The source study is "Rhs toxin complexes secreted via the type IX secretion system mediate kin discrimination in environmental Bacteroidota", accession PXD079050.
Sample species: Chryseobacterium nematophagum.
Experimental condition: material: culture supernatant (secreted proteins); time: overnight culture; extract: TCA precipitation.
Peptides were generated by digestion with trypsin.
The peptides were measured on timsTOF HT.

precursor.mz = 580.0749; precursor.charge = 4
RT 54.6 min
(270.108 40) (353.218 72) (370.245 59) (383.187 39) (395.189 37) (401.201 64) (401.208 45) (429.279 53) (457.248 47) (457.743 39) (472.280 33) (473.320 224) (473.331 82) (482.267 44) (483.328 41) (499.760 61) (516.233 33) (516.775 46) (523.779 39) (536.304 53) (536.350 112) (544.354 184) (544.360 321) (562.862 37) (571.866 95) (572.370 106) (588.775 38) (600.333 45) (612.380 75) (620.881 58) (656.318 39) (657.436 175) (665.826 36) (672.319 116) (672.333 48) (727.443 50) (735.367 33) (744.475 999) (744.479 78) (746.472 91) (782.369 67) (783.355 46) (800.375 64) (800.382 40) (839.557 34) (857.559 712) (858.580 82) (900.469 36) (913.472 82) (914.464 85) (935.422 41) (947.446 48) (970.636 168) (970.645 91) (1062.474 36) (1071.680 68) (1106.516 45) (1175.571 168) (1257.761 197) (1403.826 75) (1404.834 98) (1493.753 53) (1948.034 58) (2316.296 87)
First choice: LQKLEEGDFDATILSLAGIKR (prob. 99%)
Theoretical neutral mass: 2316.2689 Da
Bonds covered: 13 of 20
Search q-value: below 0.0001
Neutral mass: 2316.270 Da
Residues the ladder does not order: L1-K3, E6-D8, G18-R21
Ions assigned:
y4	473.32
y5	544.35
y6	657.44
y7	744.48
y8	857.56
y8^2	429.28
y9	970.65
y10	1071.68
y10^2	536.35
y11^2	571.87
y12	1257.76
y13	1404.83
y18	1948.03
b3	370.25
b4	483.33
b5	612.38
b8	913.47
b10	1175.57
y7-17	727.44
y8-18	839.56
y11-18^2	562.86
b3-17	353.22
b17-17^2	914.46
internal-DATI	401.20
y11^2+i	572.37